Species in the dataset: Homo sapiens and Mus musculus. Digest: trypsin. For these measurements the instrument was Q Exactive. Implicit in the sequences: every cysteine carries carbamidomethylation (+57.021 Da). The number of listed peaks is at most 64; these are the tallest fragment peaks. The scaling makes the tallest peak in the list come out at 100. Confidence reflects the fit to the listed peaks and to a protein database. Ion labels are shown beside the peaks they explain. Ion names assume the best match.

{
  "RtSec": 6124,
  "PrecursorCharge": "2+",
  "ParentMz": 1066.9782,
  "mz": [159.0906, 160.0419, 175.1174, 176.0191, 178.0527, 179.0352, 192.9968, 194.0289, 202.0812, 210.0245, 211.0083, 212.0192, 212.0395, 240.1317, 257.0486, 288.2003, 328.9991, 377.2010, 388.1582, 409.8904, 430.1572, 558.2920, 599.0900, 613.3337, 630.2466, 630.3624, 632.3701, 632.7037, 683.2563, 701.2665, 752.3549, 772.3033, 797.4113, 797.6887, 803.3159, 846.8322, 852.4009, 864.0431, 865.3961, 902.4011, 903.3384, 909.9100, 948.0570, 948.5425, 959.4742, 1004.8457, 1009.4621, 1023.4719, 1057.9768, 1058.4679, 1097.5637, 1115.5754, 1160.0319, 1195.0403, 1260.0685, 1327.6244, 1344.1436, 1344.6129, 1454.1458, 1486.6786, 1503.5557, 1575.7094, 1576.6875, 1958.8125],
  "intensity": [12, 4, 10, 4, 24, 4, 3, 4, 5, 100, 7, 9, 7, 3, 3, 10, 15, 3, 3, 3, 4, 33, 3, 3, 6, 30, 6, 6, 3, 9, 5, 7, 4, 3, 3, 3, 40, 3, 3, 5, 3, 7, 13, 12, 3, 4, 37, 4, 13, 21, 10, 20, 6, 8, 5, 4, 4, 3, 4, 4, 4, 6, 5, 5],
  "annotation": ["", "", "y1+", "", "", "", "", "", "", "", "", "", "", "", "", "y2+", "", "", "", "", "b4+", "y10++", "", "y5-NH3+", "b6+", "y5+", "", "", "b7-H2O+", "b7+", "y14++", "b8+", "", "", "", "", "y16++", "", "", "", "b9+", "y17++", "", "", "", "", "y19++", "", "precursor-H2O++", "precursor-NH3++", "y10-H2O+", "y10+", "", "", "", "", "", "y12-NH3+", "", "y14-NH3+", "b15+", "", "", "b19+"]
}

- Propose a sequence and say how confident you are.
  DAQDAEAAMDGAELDGRELR - confident

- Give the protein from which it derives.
  Serine/arginine-rich splicing factor 8 (SRSF8, Q9BRL6, Homo sapiens), residues 67 to 86.

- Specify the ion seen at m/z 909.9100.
  What appears at m/z 909.9100 is y17++, namely the last 17 residues (DAEAAMDGAELDGRELR), charge 2+.

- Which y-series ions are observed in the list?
  y1, y2, y5, y10, y14, y16, y17 and y19.